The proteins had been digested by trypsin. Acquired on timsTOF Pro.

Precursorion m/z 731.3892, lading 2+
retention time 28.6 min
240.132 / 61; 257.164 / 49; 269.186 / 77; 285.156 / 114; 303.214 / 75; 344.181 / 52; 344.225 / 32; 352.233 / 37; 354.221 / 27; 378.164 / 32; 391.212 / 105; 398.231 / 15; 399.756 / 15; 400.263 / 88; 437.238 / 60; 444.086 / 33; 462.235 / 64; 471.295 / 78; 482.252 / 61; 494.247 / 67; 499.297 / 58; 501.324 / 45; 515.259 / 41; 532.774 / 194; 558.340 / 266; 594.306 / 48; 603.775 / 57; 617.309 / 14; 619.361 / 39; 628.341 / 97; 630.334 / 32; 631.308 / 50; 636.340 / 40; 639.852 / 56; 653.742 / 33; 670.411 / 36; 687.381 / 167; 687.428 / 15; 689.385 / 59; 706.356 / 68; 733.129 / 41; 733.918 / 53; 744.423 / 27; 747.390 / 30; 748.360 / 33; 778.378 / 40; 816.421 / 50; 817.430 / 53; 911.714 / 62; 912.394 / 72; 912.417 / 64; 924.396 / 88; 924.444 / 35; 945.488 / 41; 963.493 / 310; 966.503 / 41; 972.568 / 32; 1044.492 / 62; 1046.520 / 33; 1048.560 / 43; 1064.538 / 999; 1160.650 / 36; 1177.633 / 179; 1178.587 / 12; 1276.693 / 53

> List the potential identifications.
ANVLTFEEGTPKR 0.99

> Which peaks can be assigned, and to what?
1064.538 is y9, 963.493 is y8, 558.340 is y5, 532.774 is y9++, 1177.633 is y10, 687.381 is y6, 285.156 is b3, 628.341 is b6-H2O, 400.263 is y3, 471.295 is a5, 303.214 is y2, 1044.492 is b10-H2O, 482.252 is y8++, 499.297 is b5, 817.430 is y7 isotope, 1276.693 is y11, 816.421 is y7, 257.164 is a3, 501.324 is y4, 945.488 is y8-H2O, 1046.520 is y9-H2O, 630.334 is y11-NH3++, 378.164 is int(TFE)

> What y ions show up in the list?
y2, y3, y4, y5, y6, y7, y8, y9, y10 and y11.

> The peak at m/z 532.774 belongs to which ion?
The annotation at m/z 532.774 is y9++, which stands for the last 9 residues (TFEEGTPKR), charge 2+.